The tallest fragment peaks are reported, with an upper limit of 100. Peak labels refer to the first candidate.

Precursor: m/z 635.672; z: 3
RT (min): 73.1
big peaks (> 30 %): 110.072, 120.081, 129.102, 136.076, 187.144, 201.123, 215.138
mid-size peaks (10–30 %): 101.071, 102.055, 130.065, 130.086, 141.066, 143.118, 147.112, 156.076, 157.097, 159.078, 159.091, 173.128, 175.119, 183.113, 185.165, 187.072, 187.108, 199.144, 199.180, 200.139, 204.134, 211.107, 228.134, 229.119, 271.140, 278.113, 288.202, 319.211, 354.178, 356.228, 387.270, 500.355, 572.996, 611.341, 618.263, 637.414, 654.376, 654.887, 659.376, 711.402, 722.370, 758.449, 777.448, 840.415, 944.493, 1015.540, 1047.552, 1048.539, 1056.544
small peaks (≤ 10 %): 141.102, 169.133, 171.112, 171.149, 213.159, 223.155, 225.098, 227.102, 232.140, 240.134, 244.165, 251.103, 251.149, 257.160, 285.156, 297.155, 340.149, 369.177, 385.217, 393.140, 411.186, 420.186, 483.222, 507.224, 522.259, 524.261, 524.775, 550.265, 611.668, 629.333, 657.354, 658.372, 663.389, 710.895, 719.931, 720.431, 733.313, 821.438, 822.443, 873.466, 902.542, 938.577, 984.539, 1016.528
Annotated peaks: a2 129.102, y1-NH3 130.086, immonium Y 136.076, y1 147.112, b2 157.097, y2-NH3 187.108, y2 204.134, internal GGI 228.134, b4 271.140, internal GGGI 285.156, internal K[GG]AA 385.217, y7 659.376, y9 873.466, y11 1015.540
Assignment: VGGGIYTK[GG]AADVGADLVGK - 0.99
Modifications: a diglycine remnant of ubiquitin on K8; Molecular formula: C83H137N23O28; Explained intensity: 20%; Backbone bonds with an ion: 7 of 18; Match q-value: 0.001; Source protein: Pyrophosphate-energized vacuolar membrane proton pump 1 (AVP1, P31414); Position in protein: 247-265; Taxon: Arabidopsis thaliana; Neutral mass: 1903.994 Da; Residues the ladder does not order: V1-G2, I5-K8, D11-V12, G13-V17

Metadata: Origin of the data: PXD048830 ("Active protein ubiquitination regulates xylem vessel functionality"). Taxonomy: Arabidopsis thaliana. Urea lysis, filter-aided trypsin digestion, K-ε-GG immunoaffinity enrichment of ubiquitinated peptides, label-free; EASY-nLC 1200 C18 115 min gradient, Q Exactive Plus, data-dependent TOP15. Conditions of this sample: material: seedling; treatment: dexamethasone (DEX); dose: 10 uM; time: 6 h; medium: Murashige and Skoog medium; extract: ubiquitin remnant (K-ε-GG) peptide immunoprecipitation. Digest: trypsin. The spectra come from Q Exactive Plus, and fragmentation was by HCD.